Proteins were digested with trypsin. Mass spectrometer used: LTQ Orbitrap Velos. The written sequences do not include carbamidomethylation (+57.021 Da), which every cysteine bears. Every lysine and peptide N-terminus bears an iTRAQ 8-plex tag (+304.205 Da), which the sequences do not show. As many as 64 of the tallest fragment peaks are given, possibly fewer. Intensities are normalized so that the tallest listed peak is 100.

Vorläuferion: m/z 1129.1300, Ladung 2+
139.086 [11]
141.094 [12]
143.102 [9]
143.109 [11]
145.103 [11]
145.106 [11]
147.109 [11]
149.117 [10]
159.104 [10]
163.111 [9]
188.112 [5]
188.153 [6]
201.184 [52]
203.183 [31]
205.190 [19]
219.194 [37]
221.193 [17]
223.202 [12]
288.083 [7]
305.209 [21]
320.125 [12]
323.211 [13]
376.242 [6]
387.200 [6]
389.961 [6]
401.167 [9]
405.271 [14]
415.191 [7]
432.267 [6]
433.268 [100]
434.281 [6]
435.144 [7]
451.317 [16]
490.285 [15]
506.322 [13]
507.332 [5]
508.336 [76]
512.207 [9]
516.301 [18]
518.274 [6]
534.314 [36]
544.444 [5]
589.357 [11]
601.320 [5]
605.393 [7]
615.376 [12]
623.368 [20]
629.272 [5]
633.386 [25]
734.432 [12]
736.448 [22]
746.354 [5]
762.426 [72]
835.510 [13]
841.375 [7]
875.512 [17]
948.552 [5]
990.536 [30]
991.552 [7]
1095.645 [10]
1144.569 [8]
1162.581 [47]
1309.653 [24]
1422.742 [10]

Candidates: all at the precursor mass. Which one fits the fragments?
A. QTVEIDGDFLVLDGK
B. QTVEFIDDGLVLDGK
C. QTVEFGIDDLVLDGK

A
How many b and y ions does each candidate match? 14 for A, 11 for B and 11 for C.

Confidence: very high
Identified fragments: b1+ = 433.268, y2+ = 508.336, b4+ = 762.426, b8+ = 1162.581, b2+ = 534.314, b6+ = 990.536, b3+ = 633.386, b9+ = 1309.653, y4+ = 736.448, tag ion = 305.209, y3+ = 623.368, b2-H2O+ = 516.301, b5+ = 875.512, y1+ = 451.317, a1+ = 405.271, y5+ = 835.510, a2+ = 506.322, internal-GDF = 320.125, a4+ = 734.432, b3-H2O+ = 615.376, b10+ = 1422.742, internal-IDGD = 401.167, b8-H2O+ = 1144.569, a3+ = 605.393, internal-DGD = 288.083